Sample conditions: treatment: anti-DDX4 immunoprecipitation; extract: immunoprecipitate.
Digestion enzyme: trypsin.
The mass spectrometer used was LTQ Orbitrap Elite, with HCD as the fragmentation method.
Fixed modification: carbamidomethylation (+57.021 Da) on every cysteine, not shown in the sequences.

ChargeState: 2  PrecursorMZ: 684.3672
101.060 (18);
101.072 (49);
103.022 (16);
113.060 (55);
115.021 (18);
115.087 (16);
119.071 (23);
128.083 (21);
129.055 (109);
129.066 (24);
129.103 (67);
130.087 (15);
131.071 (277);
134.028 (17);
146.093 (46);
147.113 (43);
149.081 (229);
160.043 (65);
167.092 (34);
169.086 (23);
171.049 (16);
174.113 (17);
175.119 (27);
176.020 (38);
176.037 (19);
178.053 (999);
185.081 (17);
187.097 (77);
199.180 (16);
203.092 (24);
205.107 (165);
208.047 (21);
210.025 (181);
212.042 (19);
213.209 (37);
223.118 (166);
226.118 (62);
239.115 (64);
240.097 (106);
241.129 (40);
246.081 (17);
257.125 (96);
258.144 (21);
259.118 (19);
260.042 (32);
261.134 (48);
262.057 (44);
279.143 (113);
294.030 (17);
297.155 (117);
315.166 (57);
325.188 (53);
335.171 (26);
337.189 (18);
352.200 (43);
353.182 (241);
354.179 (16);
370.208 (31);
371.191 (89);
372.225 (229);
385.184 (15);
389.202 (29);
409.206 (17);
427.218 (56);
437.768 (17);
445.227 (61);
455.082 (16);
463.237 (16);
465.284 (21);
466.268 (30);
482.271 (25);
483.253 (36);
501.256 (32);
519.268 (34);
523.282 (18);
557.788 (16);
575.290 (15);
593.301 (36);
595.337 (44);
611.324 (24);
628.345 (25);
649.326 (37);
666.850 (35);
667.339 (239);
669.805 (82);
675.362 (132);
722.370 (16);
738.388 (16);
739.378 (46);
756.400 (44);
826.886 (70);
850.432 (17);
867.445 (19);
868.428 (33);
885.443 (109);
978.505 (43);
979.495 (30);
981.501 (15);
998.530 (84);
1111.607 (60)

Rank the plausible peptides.
QQLLEQQQPQK (confidence 99%)

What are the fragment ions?
147.113 → y1
372.225 → y3
628.345 → y5
756.400 → y6
885.443 → y7
998.530 → y8
1111.607 → y9
257.125 → b2
370.208 → b3
129.103 → y1-H2O
130.087 → y1-NH3
258.144 → y2-NH3
482.271 → y4-H2O
483.253 → y4-NH3
739.378 → y6-NH3
981.501 → y8-NH3
239.115 → b2-H2O
240.097 → b2-NH3
352.200 → b3-H2O
353.182 → b3-NH3
465.284 → b4-H2O
466.268 → b4-NH3
978.505 → b8-H2O
101.072 → a1
675.362 → precursor-H2O^2+
354.179 → int QQP
371.191 → int LEQ
385.184 → int QQQ

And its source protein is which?
SR-related and CTD-associated factor 8 (SCAF8, Q9UPN6), residues 317 to 327.

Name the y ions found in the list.
y1, y3, y5, y6, y7, y8 and y9.